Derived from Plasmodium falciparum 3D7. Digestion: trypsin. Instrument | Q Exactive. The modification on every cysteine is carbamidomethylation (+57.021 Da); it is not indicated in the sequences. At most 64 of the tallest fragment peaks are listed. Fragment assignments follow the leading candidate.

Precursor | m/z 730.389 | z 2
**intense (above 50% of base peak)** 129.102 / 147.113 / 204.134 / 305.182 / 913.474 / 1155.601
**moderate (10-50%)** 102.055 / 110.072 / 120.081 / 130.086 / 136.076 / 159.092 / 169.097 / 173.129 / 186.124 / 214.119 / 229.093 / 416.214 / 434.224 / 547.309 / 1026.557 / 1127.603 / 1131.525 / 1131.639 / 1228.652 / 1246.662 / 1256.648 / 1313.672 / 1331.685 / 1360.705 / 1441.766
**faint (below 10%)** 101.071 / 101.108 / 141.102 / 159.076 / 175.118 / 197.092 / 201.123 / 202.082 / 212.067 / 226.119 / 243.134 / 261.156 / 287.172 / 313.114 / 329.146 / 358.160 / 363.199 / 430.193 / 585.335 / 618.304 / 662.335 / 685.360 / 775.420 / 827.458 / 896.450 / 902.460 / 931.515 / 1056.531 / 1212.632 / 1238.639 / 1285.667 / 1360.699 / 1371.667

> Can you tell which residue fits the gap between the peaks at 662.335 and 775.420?
Observed difference: 113.085. Matching residue: leucine or isoleucine (L/I). Residue mass: 113.084.

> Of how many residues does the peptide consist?
Length: 13 residues.

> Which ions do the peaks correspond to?
y1 +K at 147.113, y2 +G at 204.134, y3 +T at 305.182, y4 +E at 434.224, y5 +L at 547.309, y6 +D at 662.335, y7 +L at 775.420, y8 +R at 931.515, y10 +TV at 1131.639, y11 +D at 1246.662, y12 +N at 1360.705, b2 +VN at 214.119, b3 +D at 329.146, b4 +T at 430.193, b6 +VR at 685.360, b8 +LD at 913.474, b9 +L at 1026.557, b10 +E at 1155.601, b11 +T at 1256.648, b12 +G at 1313.672, y1-H2O at 129.102, y1-NH3 at 130.086, y3-H2O at 287.172, y4-H2O at 416.214, y11-H2O at 1228.652, b2-NH3 at 197.092, b8-NH3 at 896.450, b11-H2O at 1238.639, a2 at 186.124, a10 at 1127.603, a12 at 1285.667, internal-TG at 159.076, internal-TV-CO at 173.129, internal-TV at 201.123, internal-LE at 243.134, internal-DLE at 358.160, K immonium at 101.108, E immonium at 102.055

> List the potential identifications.
VNDTVRLDLETGK - 0.99

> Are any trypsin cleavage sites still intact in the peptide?
1, located after R6.

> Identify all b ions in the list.
b2, b3, b4, b6, b8, b9, b10, b11 and b12.

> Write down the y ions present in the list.
y1, y2, y3, y4, y5, y6, y7, y8, y10, y11 and y12.

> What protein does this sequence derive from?
40S ribosomal protein S4 (PF3D7_1105400, Q8IIU8), residues 156 to 168.